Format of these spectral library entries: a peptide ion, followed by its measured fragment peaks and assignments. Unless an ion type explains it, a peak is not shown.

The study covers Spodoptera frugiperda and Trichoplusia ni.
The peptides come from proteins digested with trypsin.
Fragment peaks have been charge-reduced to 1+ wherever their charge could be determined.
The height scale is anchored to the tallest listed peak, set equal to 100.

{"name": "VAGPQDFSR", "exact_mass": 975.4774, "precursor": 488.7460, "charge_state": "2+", "mz_array": [127.087, 143.118, 155.082, 171.113, 175.119, 226.119, 228.135, 262.151, 283.140, 317.650, 341.145, 398.168, 409.220, 524.247, 634.290, 635.280, 652.305, 732.332, 749.358, 788.373, 789.354, 806.380, 860.389, 877.417], "intensity_array": [8, 18, 7, 15, 3, 4, 3, 4, 2, 1, 2, 3, 18, 32, 1, 13, 34, 11, 83, 2, 9, 100, 1, 45], "label": ["internal GP-CO", "a2", "internal GP", "b2", "y1", "internal PQ", "b3", "y2", "internal GPQ", "y5-H2O^2", "internal PQD", "internal GPQD", "y3", "y4", "y5-H2O", "y5-NH3", "y5", "y6-NH3", "y6", "y7-H2O", "y7-NH3", "y7", "y8-NH3", "y8"]}
Conf.: confident

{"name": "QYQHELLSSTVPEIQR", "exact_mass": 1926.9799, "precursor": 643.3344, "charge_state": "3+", "mz_array": [136.076, 173.128, 175.118, 199.108, 201.123, 227.102, 242.149, 286.152, 334.645, 391.182, 400.188, 416.261, 447.728, 456.738, 491.248, 491.739, 500.249, 545.301, 668.279, 669.268, 686.301, 741.428, 782.358, 799.368, 842.473, 895.433, 912.455, 929.503, 999.475, 1016.536, 1068.494, 1169.555], "intensity_array": [8, 11, 38, 13, 15, 13, 10, 10, 9, 12, 20, 40, 15, 17, 13, 18, 37, 13, 10, 35, 16, 36, 57, 74, 34, 54, 100, 30, 13, 42, 13, 18], "label": ["Y immonium", "internal LS-CO", "y1", "internal PE-CO", "internal LS", "internal PE", "internal IQ", "y2-NH3", "b5-H2O^2", "b6-H2O^2", "b6^2", "y3", "b7-H2O^2", "b7^2", "b8-H2O^2", "b8-NH3^2", "b8^2", "y4", "b5-H2O", "b5-NH3", "b5", "y6", "b6-NH3", "b6", "y7", "b7-NH3", "b7", "y8", "b8", "y9", "b9-H2O", "b10-H2O"]}
Conf.: confident

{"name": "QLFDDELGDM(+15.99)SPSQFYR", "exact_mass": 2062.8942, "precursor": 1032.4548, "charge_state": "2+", "mz_array": [120.081, 175.119, 214.156, 224.139, 242.149, 245.078, 263.104, 338.183, 360.106, 372.194, 378.131, 389.218, 485.252, 486.239, 487.219, 507.173, 601.263, 602.254, 730.308, 731.298, 797.393, 884.431, 967.462, 1023.953, 1082.489, 1139.515, 1146.489, 1203.502, 1316.592, 1611.687, 1675.698, 1758.756], "intensity_array": [28, 8, 39, 8, 14, 5, 7, 13, 14, 6, 23, 7, 6, 7, 6, 5, 13, 18, 6, 12, 55, 19, 34, 7, 21, 100, 8, 78, 29, 14, 7, 15], "label": ["F immonium", "y1", "a2", "b2-H2O", "b2", "internal DE", "internal FD", "y2", "internal DDE", "b3-NH3", "internal FDD", "b3", "y3", "b4-H2O", "b4-NH3", "internal FDDE", "b5-H2O", "y10^2", "b6-H2O", "b6-NH3", "y6", "y7", "y8-CH4SO", "p-NH3^2", "y9-CH4SO", "y10-CH4SO", "y9", "y10", "y11", "y14-CH4SO", "y14", "y15-CH4SO"]}
Conf.: confident

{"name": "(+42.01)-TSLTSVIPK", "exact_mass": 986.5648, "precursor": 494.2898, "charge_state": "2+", "mz_array": [129.102, 130.086, 144.066, 147.113, 173.129, 187.108, 189.088, 201.124, 213.087, 215.140, 226.155, 231.096, 244.166, 270.145, 284.159, 288.154, 302.170, 316.186, 326.171, 344.180, 357.250, 370.237, 401.239, 427.221, 445.228, 456.318, 543.350, 613.321, 644.399, 757.482, 826.503, 844.515], "intensity_array": [8, 2, 7, 8, 29, 1, 2, 10, 19, 4, 9, 2, 100, 9, 2, 11, 4, 7, 9, 7, 12, 1, 6, 3, 7, 4, 21, 6, 75, 13, 16, 17], "label": ["y1-H2O", "y1-NH3", "b1", "y1", "internal SL-CO", "internal SV", "internal TS", "internal SL", "b2-H2O", "internal LT", "y2-H2O", "b2", "y2", "internal TSV-H2O", "internal SLT-H2O", "internal TSV", "internal SLT", "a3", "b3-H2O", "b3", "y3", "y7-H2O^2", "internal LTSV", "b4-H2O", "b4", "y4", "y5", "b6-H2O", "y6", "y7", "y8-H2O", "y8"]}
Conf.: confident

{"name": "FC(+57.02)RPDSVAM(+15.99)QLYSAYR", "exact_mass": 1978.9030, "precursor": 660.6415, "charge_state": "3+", "mz_array": [120.081, 136.076, 175.119, 467.217, 496.251, 540.738, 604.766, 676.287, 763.329, 772.397, 862.394, 883.442, 900.463, 933.429, 1080.463], "intensity_array": [11, 18, 30, 15, 54, 13, 13, 12, 17, 100, 52, 13, 85, 82, 16], "label": ["F immonium", "Y immonium", "y1", "b8^2", "y4", "b9^2", "b10^2", "b5", "b6", "y6", "b7", "y7-NH3", "y7", "b8", "b9"]}
Conf.: confident